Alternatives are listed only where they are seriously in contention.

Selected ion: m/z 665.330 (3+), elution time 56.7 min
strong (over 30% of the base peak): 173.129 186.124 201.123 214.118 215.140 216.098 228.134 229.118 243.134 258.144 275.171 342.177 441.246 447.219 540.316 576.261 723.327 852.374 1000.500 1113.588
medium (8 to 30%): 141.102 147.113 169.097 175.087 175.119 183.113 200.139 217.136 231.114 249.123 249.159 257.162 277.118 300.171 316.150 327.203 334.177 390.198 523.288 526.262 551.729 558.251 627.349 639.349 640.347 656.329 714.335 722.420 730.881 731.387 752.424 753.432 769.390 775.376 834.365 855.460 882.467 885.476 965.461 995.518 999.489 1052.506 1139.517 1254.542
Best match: NVQVVSLDSSLEFEGDQK
Reliability: confident
PTMs: none; Chemical formula: C85H136N22O33; Calculated monoisotopic mass: 1992.9640 Da; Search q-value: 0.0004; Species: Psylliodes chrysocephalus
Peaks accounted for: 723.327 = y6; 186.124 = a2; 852.374 = y7; 441.246 = b4; 342.177 = b3; 447.219 = y4; 576.261 = y5; 201.123 = int. SL; 173.129 = int. SL-CO; 275.171 = y2; 214.118 = b2; 540.316 = b5; 215.140 = int. LE-CO; 243.134 = int. LE; 258.144 = y2-NH3; 229.118 = int. LD; 228.134 = int. VQ; 834.365 = y7-H2O; 965.461 = y8; 316.150 = int. SLD; 147.113 = y1; 855.460 = b8; 200.139 = int. VQ-CO; 277.118 = int. EF; 257.162 = y2-H2O; 249.123 = int. EF-CO; 627.349 = b6; 722.420 = b7-H2O; 327.203 = int. VQV; 390.198 = y3; 1254.542 = y11; 523.288 = b5-NH3; 183.113 = int. SL-H2O; 558.251 = y5-H2O; 1139.517 = y10

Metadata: Source species: Psylliodes chrysocephalus. Sample conditions: material: whole body, adult females (pool of 4). The enzyme used for digestion was trypsin. MS2 spectra: HCD, acquired on Q Exactive.